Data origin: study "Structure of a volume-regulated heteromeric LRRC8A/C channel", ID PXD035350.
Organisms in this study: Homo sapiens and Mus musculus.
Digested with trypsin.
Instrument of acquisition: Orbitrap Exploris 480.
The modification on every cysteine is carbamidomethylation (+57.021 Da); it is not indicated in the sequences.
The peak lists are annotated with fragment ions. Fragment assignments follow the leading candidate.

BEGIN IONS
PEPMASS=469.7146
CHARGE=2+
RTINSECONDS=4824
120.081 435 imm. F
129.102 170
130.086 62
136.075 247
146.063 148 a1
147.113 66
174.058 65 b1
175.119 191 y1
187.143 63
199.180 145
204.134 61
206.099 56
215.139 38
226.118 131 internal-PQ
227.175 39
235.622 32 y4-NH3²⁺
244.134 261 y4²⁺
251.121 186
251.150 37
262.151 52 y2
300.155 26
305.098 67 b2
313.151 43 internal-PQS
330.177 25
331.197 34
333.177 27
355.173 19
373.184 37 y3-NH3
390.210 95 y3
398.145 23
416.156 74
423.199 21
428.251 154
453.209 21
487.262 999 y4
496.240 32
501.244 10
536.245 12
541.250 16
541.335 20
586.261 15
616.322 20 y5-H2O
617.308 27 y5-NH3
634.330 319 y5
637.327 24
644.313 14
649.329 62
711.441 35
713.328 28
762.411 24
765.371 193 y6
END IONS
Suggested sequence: (+42.01)-MMFPQSR
ID confidence: 0.99
Chemical formula: C40H63N11O11S2
Precursor mass error: -0.4 ppm
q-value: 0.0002
Order taken from the database: none